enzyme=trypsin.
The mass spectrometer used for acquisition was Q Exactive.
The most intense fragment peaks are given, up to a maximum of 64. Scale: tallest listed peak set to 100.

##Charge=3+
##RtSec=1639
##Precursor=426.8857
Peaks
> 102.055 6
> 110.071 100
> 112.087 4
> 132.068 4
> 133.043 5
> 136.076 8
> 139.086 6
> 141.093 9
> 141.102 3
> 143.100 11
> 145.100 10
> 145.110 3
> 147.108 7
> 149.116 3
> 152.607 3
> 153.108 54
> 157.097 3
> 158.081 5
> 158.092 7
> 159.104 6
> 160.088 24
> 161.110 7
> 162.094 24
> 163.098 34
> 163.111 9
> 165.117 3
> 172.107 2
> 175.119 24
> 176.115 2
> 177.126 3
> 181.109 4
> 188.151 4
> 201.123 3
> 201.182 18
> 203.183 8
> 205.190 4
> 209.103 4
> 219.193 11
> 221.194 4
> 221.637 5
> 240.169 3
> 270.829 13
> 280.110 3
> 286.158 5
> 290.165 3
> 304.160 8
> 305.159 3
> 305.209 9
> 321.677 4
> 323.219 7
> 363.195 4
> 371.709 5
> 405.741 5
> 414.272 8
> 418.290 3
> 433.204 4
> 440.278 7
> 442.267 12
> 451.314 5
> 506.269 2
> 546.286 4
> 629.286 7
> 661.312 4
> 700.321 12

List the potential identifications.
(+304.21)-HHAFC(+57.02)FR
Reliability: high

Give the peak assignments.
110.071: immonium H; 112.087: immonium R-NH3; 133.043: immonium C(cam); 158.092: y1-NH3; 175.119: y1; 221.637: b1^2; 290.165: b2^2; 305.159: y2-NH3; 305.209: tag ion; 414.272: a1; 442.267: b1; 629.286: y4; 700.321: y5

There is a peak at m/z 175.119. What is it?
You are looking at y1 at m/z 175.119, which corresponds to the last residue (R), charge 1+.